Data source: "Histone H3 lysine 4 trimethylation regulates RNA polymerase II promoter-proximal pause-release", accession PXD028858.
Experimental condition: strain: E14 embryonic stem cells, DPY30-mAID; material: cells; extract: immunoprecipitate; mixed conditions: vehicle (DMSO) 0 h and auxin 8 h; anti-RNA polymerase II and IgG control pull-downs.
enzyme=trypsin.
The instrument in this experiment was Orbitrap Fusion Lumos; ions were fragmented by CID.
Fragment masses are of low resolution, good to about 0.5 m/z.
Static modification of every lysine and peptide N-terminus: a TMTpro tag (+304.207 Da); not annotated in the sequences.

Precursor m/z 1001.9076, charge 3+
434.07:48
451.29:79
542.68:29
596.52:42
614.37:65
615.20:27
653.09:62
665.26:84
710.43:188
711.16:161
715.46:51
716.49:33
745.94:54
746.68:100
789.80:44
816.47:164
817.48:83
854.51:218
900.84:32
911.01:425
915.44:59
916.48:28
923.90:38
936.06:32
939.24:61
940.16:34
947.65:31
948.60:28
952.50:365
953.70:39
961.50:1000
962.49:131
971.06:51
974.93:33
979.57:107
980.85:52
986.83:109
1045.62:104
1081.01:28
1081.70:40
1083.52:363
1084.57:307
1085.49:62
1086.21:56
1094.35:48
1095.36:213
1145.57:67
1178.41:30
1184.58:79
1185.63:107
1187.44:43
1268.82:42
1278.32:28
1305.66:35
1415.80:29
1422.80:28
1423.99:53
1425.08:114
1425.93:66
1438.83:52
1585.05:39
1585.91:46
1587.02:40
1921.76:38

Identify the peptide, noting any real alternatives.
EKPEVIDASELTPAVTTYK (confidence 99%)

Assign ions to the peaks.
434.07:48 ?
451.29:79 y1+
542.68:29 ?
596.52:42 ?
614.37:65 y2+
615.20:27 y2+ isotope
653.09:62 b6++
665.26:84 ?
710.43:188 b7++
711.16:161 ?
715.46:51 y3+
716.49:33 ?
745.94:54 b8++
746.68:100 ?
789.80:44 ?
816.47:164 y4+
817.48:83 y4+ isotope
854.51:218 ?
900.84:32 ?
911.01:425 b11++
915.44:59 y5+
916.48:28 y5+ isotope
923.90:38 ?
936.06:32 ?
939.24:61 ?
940.16:34 ?
947.65:31 y15-H2O++
948.60:28 ?
952.50:365 b12-H2O++ or b12-NH3++
953.70:39 ?
961.50:1000 b12++
962.49:131 ?
971.06:51 ?
974.93:33 ?
979.57:107 ?
980.85:52 ?
986.83:109 ?
1045.62:104 ?
1081.01:28 ?
1081.70:40 ?
1083.52:363 y7+
1084.57:307 y7+ isotope
1085.49:62 ?
1086.21:56 ?
1094.35:48 ?
1095.36:213 ?
1145.57:67 ?
1178.41:30 ?
1184.58:79 y8+
1185.63:107 ?
1187.44:43 ?
1268.82:42 ?
1278.32:28 ?
1305.66:35 ?
1415.80:29 ?
1422.80:28 ?
1423.99:53 ?
1425.08:114 ?
1425.93:66 ?
1438.83:52 ?
1585.05:39 ?
1585.91:46 ?
1587.02:40 ?
1921.76:38 ?

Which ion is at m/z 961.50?
The identity of the m/z 961.50 peak is b12++: the first 12 residues (EKPEVIDASELT), charge 2+.

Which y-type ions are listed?
y1, y2, y3, y4, y5, y7 and y8.